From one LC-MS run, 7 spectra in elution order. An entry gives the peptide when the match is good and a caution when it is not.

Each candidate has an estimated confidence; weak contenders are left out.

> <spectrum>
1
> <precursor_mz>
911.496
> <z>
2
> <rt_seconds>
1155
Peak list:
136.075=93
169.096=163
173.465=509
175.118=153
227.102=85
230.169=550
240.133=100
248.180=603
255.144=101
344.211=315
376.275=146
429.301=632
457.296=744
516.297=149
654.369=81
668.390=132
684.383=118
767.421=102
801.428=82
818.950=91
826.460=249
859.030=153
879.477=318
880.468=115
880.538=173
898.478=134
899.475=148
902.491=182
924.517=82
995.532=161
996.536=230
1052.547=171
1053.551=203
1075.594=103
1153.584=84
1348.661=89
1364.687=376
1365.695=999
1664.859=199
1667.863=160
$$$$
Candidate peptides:
  (+229.16)-GGIPNTGPPPPTSFPR via the M+1 peak [0.99]
PTMs: a TMT 6/10/11-plex tag on the N-terminus | Stretches of unproven order: G1-G2, P4-N5, P10-P15
Fragment assignments:
ion	m/z
y1	175.12
cleaved tag	230.17
y2-NH3	255.14
b2	344.21
a3	429.30
b3	457.30
b5	668.39
y7	801.43
b7	826.46
y8-H2O	880.47
y8	898.48
y8 iso1	899.48
y9	995.53
y9 iso1	996.54
y10	1052.55
y10 iso1	1053.55
y11	1153.58
y13	1364.69
y13 iso1	1365.70

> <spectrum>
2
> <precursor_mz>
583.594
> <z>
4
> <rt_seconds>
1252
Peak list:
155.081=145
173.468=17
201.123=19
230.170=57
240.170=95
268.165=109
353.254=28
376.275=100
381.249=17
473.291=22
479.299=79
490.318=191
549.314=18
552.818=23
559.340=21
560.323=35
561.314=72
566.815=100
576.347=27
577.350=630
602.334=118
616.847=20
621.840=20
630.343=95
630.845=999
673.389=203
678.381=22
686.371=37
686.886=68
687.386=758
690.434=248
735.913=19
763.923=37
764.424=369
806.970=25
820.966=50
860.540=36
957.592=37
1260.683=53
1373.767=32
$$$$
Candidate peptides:
  (+229.16)-K(+229.16)EEGTEAGIPGIISNK(+229.16) via the M+1 peak [0.99]
PTMs: a TMT 6/10/11-plex tag on the N-terminus, a TMT 6/10/11-plex tag on K1 and a TMT 6/10/11-plex tag on K16 | Stretches of unproven order: K1-E6
Fragment assignments:
ion	m/z
int(PG)	155.08
int(IS)	201.12
cleaved tag	230.17
int(GIP)	268.17
y1	376.28
int(IPGI)	381.25
y2-NH3	473.29
y7 2+	479.30
y2	490.32
y3-H2O	559.34
y3-NH3	560.32
b6 2+	566.82
y3	577.35
b7 2+	602.33
b8-H2O 2+	621.84
b8 2+	630.85
b9-H2O 2+	678.38
b9 2+	687.39
y4	690.43
b10 2+	735.91
b11 2+	764.42
b12 2+	820.97
y6	860.54
y7	957.59
b8	1260.68
b9	1373.77

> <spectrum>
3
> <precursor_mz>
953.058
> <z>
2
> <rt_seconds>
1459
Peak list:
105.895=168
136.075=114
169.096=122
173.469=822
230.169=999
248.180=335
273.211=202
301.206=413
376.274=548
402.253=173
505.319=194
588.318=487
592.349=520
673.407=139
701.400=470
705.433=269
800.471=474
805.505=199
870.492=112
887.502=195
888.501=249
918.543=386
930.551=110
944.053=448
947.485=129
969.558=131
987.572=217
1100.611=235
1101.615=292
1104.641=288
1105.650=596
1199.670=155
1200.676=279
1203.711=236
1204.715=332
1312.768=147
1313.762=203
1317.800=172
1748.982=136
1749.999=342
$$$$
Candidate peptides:
  (+229.16)-ATGEIVSVNVISEK(+229.16) via the M+1 peak [0.99]
PTMs: a TMT 6/10/11-plex tag on the N-terminus and a TMT 6/10/11-plex tag on K14 | Stretches of unproven order: G3-E4
Fragment assignments:
ion	m/z
cleaved tag	230.17
a1	273.21
b1	301.21
y1	376.27
b2	402.25
y2	505.32
b4	588.32
y3	592.35
a5	673.41
b5	701.40
y4	705.43
b6	800.47
b7	887.50
b7 iso1	888.50
y6	918.54
b9	1100.61
b9 iso1	1101.62
y8	1104.64
y8 iso1	1105.65
b10	1199.67
b10 iso1	1200.68
y9	1203.71
y9 iso1	1204.72
b11	1312.77
b11 iso1	1313.76

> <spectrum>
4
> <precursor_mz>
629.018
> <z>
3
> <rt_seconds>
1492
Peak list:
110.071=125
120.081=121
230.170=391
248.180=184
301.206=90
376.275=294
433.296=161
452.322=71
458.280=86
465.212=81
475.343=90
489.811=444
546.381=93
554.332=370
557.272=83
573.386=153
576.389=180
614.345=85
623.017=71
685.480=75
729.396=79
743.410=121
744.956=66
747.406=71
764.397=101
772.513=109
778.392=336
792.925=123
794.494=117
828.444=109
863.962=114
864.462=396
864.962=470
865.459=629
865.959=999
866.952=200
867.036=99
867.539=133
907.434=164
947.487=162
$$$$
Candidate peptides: unknown

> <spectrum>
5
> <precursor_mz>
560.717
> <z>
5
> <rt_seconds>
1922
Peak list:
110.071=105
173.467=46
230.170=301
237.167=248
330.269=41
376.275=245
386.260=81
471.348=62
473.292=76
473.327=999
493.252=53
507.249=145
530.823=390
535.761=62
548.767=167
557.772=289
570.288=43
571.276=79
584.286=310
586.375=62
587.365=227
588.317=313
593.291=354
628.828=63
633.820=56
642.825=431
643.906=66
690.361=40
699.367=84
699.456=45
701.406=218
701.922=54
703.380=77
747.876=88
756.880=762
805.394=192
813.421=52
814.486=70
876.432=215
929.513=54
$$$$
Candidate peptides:
  (+229.16)-ISMEDAHTAVLDLLK(+229.16)DDPK(+229.16) via the M+1 peak [0.99]
PTMs: a TMT 6/10/11-plex tag on the N-terminus, a TMT 6/10/11-plex tag on K15 and a TMT 6/10/11-plex tag on K19 | Stretches of unproven order: I1-E4
Fragment assignments:
ion	m/z
Imm-H	110.07
cleaved tag	230.17
y2 2+	237.17
y1	376.28
int(LK(+229.16))	471.35
int(K(+229.16)D)	473.29
y2	473.33
b7 2+	507.25
y5 2+	530.82
b8-H2O 2+	548.77
b8 2+	557.77
b9-H2O 2+	584.29
int(LK(+229.16)D)	586.38
y6 2+	587.37
int(K(+229.16)DD)	588.32
b9 2+	593.29
b10-H2O 2+	633.82
b10 2+	642.83
y7 2+	643.91
b4	690.36
b11 2+	699.37
int(DLLK(+229.16))	699.46
int(LK(+229.16)DD)	701.41
y4	703.38
b12-H2O 2+	747.88
b12 2+	756.88
b5	805.39
b13 2+	813.42
b6	876.43

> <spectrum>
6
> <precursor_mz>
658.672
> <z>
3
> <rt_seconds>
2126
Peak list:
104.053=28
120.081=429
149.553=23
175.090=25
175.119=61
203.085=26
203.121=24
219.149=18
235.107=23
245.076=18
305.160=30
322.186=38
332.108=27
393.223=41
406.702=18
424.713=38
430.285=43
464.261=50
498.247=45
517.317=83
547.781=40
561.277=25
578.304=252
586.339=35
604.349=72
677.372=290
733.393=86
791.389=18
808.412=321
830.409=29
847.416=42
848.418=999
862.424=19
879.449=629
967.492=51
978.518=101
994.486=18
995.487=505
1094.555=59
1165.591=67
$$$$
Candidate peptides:
  (+229.16)-SLSSEDFVAMVNAAFR via the M+1 peak [0.99]
PTMs: a TMT 6/10/11-plex tag on the N-terminus | Stretches of unproven order: S1-L2
Fragment assignments:
ion	m/z
Imm-M	104.05
Imm-F	120.08
int(AM-CO)	175.09
y1	175.12
int(AM)	203.09
int(ED)	245.08
y2-NH3	305.16
y2	322.19
int(SED)	332.11
y3	393.22
b2	430.29
y4	464.26
b3	517.32
y5-NH3	561.28
y5	578.30
b4-H2O	586.34
b4	604.35
y6	677.37
b5	733.39
y7-NH3	791.39
y7	808.41
b6-H2O	830.41
b6	848.42
y8-NH3	862.42
y8	879.45
a7	967.49
y9	978.52
b7	995.49
b8	1094.56
b9	1165.59

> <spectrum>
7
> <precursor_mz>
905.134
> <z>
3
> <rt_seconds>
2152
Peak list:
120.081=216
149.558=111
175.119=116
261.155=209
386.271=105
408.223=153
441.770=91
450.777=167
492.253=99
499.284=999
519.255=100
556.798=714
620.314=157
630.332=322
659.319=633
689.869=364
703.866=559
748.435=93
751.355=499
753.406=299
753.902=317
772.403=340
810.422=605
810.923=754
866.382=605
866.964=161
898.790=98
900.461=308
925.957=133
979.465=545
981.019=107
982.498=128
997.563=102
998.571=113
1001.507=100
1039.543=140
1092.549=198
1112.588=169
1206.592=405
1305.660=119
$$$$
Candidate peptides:
  (+229.16)-RPGQLTN(+0.98)DFFVNLLDMSTAWR via the M+2 peak [0.90]
PTMs: a TMT 6/10/11-plex tag on the N-terminus and deamidation on N7 | Stretches of unproven order: P2-T6, S17-W20
Fragment assignments:
ion	m/z
Imm-F	120.08
y1	175.12
b1	386.27
b6 2+	441.77
b7 2+	499.28
b8 2+	556.80
y5	620.31
b9 2+	630.33
b10 2+	703.87
y6	751.36
b11 2+	753.41
b11 2+ iso1	753.90
b12 2+	810.42
b12 2+ iso1	810.92
y7	866.38
b13 2+	866.96
precursor-NH3 3+	898.79
y8	979.47
b15 2+	981.02
b7	997.56
b7 iso1	998.57
y9	1092.55
b8	1112.59
y10	1206.59
y11	1305.66

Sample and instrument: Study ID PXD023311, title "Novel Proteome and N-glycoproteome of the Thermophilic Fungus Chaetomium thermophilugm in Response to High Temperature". Derived from Thermochaetoides thermophila. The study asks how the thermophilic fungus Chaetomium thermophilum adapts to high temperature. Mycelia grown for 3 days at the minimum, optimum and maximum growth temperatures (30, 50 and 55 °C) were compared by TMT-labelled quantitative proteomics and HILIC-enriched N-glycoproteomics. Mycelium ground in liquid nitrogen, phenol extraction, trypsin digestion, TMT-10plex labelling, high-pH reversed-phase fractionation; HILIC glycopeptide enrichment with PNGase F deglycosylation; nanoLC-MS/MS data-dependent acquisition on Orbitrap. Sample conditions: strain: CGMCC 3.17990; material: mycelium; medium: CCM medium; time: 3 days growth; temperature: 30, 50 and 55 °C mixed in one TMT set; fraction: 2. Digestion of the proteins employed trypsin. Precursors were fragmented using HCD; instrument: Q Exactive Plus.